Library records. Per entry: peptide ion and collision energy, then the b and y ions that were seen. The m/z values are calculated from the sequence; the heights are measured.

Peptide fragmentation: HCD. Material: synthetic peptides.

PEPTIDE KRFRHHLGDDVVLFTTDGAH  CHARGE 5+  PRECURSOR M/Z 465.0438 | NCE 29
787.439 (260) "b13²⁺"
748.326 (90) "y7"
730.897 (859) "b12²⁺"
681.363 (999) "b11²⁺"
631.829 (939) "b10²⁺"
601.258 (290) "y6"
574.315 (130) "b9²⁺"
525.295 (40) "b13³⁺"
516.802 (20) "b8²⁺"
500.210 (370) "y5"
487.600 (40) "b12³⁺"
454.578 (60) "b11³⁺"
431.749 (180) "b6²⁺"
421.555 (529) "b10³⁺"
399.162 (260) "y4"
383.213 (80) "b9³⁺"
374.667 (20) "y7²⁺"
363.220 (10) "b5²⁺"
344.870 (40) "b8³⁺"
325.863 (50) "b7³⁺"
301.132 (50) "y6²⁺"
288.168 (20) "b6³⁺"
284.135 (190) "y3"
250.609 (50) "y5²⁺"
227.114 (60) "y2"
156.077 (809) "y1"

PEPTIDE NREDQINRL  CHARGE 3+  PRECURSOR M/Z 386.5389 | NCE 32
643.389 (20) "y5"
643.279 (260) "b5"
515.330 (280) "y4"
515.221 (490) "b4"
402.246 (999) "y3"
400.194 (60) "b3"
288.203 (70) "y2"
271.151 (130) "b2"
258.114 (10) "b4²⁺"
132.102 (90) "y1"

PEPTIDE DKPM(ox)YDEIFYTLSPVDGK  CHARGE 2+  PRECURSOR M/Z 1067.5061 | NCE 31
1646.795 (80) "y14"
1619.730 (40) "b13"
1532.698 (20) "b12"
1483.731 (80) "y13"
1419.614 (40) "b11"
1368.705 (60) "y12"
1318.566 (30) "b10"
1239.662 (90) "y11"
1155.503 (70) "b9"
1126.578 (270) "y10"
1009.993 (20) "y17²⁺"
1008.434 (80) "b8"
979.509 (190) "y9"
945.945 (220) "y16²⁺"
895.350 (30) "b7"
816.446 (220) "y8"
766.308 (90) "b6"
715.398 (120) "y7"
710.310 (20) "b11²⁺"
651.281 (40) "b5"
602.314 (490) "y6"
515.282 (999) "y5"
488.217 (10) "b4"
418.230 (50) "y4"
319.161 (410) "y3"
244.129 (60) "b2"
204.134 (370) "y2"
147.113 (50) "y1"

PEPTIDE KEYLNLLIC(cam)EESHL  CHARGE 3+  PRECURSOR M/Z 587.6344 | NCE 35
1000.477 (70) "y8"
987.587 (40) "b8"
887.393 (599) "y7"
874.503 (390) "b7"
774.309 (999) "y6"
761.419 (999) "b6"
648.335 (549) "b5"
638.834 (30) "b10²⁺"
614.278 (320) "y5"
534.292 (180) "b4"
485.235 (210) "y4"
444.200 (90) "y7²⁺"
437.755 (10) "b7²⁺"
421.208 (130) "b3"
387.658 (190) "y6²⁺"
381.213 (60) "b6²⁺"
356.193 (400) "y3"
324.671 (90) "b5²⁺"
269.161 (659) "y2"
258.145 (60) "b2"
211.108 (20) "b3²⁺"
132.102 (190) "y1"